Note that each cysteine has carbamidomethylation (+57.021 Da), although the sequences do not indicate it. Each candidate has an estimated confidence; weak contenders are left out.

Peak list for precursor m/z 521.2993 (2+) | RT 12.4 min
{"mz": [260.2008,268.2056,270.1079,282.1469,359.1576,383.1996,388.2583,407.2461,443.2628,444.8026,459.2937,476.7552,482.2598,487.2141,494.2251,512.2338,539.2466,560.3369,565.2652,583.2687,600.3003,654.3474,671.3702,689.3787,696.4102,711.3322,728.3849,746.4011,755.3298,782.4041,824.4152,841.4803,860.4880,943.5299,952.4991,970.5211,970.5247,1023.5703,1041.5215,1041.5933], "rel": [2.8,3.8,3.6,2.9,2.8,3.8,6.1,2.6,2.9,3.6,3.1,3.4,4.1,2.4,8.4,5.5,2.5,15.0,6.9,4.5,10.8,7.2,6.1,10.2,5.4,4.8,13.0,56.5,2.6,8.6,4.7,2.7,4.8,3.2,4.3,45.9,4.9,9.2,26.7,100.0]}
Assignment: unknown
Measured neutral mass: 1040.584 Da

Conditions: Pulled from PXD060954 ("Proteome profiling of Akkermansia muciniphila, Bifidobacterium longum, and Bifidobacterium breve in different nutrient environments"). Derived from Akkermansia muciniphila ATCC BAA-835. The peptides result from digestion with trypsin. Data were collected on timsTOF Pro.